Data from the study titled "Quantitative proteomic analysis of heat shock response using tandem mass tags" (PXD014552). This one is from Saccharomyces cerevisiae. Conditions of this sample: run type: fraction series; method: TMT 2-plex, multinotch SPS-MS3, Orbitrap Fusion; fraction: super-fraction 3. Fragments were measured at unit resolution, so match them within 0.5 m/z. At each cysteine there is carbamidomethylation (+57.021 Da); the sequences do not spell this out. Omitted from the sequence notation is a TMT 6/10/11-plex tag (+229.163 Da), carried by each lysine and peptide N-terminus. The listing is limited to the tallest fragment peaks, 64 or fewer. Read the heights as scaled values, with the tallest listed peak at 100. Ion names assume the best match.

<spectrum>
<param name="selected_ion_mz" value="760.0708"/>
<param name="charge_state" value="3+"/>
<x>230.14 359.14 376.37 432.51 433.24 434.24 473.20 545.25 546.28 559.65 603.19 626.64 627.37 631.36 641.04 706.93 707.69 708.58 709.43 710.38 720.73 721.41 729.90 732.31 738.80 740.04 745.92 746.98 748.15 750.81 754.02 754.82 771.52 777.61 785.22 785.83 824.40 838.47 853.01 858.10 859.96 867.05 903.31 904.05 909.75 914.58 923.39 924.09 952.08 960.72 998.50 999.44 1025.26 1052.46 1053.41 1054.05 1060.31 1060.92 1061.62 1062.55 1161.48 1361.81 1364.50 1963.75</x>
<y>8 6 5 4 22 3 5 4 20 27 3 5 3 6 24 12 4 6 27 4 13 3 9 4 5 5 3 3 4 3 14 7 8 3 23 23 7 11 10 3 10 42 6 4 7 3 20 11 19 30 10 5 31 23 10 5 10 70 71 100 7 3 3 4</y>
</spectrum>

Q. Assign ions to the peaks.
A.
- 376.37: y1
- 433.24: y2
- 546.28: y3
- 709.43: y4
- 838.47: y5
- 998.50: y6
- 1161.48: y7
- 824.40: y9²⁺
- 859.96: y10²⁺
- 960.72: y12²⁺
- 473.20: b2
- 631.36: b4
- 559.65: b6²⁺
- 641.04: b7²⁺
- 720.73: b8²⁺
- 785.22: b9²⁺
- 867.05: b10²⁺
- 923.39: b11²⁺
- 952.08: b12²⁺
- 750.81: y8-H2O²⁺
- 858.10: b10-H2O²⁺
- 914.58: b11-H2O²⁺
- 754.02: prec-H2O³⁺
- 434.24: y2 iso1
- 710.38: y4 iso1
- 999.44: y6 iso1

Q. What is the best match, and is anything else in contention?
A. ENSAEKYCEYLGK (prob. 0.99)

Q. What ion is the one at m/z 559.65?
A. Identity of m/z 559.65: b6²⁺ - the first 6 residues (ENSAEK), charge 2+.

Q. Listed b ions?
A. b2, b4, b6, b7, b8, b9, b10, b11 and b12.